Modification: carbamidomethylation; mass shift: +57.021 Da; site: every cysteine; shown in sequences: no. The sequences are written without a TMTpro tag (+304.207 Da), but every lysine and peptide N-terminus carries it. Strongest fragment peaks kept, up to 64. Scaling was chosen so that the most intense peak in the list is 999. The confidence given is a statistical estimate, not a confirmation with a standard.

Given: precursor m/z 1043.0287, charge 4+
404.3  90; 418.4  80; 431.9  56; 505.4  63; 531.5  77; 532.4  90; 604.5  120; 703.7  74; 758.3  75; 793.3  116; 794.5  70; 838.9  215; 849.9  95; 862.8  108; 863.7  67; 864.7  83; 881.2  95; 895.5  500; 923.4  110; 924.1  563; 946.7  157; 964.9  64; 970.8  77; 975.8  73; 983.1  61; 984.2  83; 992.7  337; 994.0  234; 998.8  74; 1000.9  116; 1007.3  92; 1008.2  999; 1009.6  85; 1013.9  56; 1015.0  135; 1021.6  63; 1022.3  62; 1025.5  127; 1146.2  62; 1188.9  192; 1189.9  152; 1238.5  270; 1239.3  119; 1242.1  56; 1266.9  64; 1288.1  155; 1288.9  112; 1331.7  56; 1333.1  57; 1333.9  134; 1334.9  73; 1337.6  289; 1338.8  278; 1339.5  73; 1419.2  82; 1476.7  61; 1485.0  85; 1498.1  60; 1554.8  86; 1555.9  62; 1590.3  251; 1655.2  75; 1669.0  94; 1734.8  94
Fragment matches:
| m/z | ion |
|---|---|
| 862.8 | y7 |
| 431.9 | y7 2+ |
| 1188.9 | y18 2+ |
| 1238.5 | y19 2+ |
| 1288.1 | y20 2+ |
| 1419.2 | y22 2+ |
| 404.3 | b1 |
| 505.4 | b2 |
| 604.5 | b3 |
| 703.7 | b4 |
| 992.7 | b6 |
| 1333.9 | b9 |
| 1337.6 | y21 2+ or b21 2+ |
| 1334.9 | b9 M+1 |
Suggested sequence: VTVVCEPEDYVVVSTEMQSSESKDTSLETRR [99%]
Mods: only the fixed ones | Chemical formula: C163[13C]14H292N42[15N]4O64S2 | Error: +1.3 ppm | Matched intensity: 23% | Bond coverage: 10 of 30 | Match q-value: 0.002 | Precursor neutral mass: 4168.086 Da | Order not fixed by the main ion series: C5-E6, P7-D9, Y10-V11, S14-D24, T25-R31

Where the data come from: The sample analysed here came from Homo sapiens. Protease for the digest: trypsin. Mass spectrometer: Orbitrap Eclipse. Fragmentation method: CID. The fragment scans are low resolution (about ±0.5 m/z).